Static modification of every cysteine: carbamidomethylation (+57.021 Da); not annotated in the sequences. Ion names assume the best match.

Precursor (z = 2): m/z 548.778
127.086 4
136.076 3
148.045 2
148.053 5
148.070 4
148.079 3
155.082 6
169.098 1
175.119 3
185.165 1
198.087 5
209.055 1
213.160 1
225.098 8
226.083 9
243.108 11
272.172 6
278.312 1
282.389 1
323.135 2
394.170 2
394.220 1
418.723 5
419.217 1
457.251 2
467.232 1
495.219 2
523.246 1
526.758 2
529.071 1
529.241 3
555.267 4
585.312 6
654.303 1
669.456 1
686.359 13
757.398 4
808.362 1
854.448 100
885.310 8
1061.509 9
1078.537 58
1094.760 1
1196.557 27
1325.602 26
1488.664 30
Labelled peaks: 175.12 = y1+ +R; 272.17 = y2+ +P; 457.25 = y4+ +NA; 585.31 = y5+ +Q; 686.36 = y6+ +T; 757.40 = y7+ +A; 854.45 = y8+ +P; 243.11 = b2+ +QN; 418.72 = y8-H2O++; 419.22 = y8-NH3++; 225.10 = b2-H2O+; 226.08 = b2-NH3+; 323.14 = b3-NH3+; 394.17 = b4-NH3+; 495.22 = b5-NH3+; 808.36 = b8-NH3+; 169.10 = PA internal
Proposed peptide: QNPATQNAPR, probability 99%
PTMs: none | Monoisotopic mass: 1095.5421 Da | Explained intensity: 46% | Cleavages seen: 7 of 9 | Protein: Unconventional myosin-XVIIIa (Myo18a, Q9JMH9) | Protein positions: 947-956 | Taxon: Mus musculus | Neutral mass: 1095.541 Da

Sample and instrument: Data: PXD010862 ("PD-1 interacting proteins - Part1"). Taxon: Mus musculus. Experimental condition: material: CD4+ effector T cells; extract: Strep-Tactin affinity purification of PD-1 complexes. The proteins had been digested by trypsin. The instrument in this experiment was Orbitrap Fusion Lumos. Note that fragments of known charge are reported as if singly charged.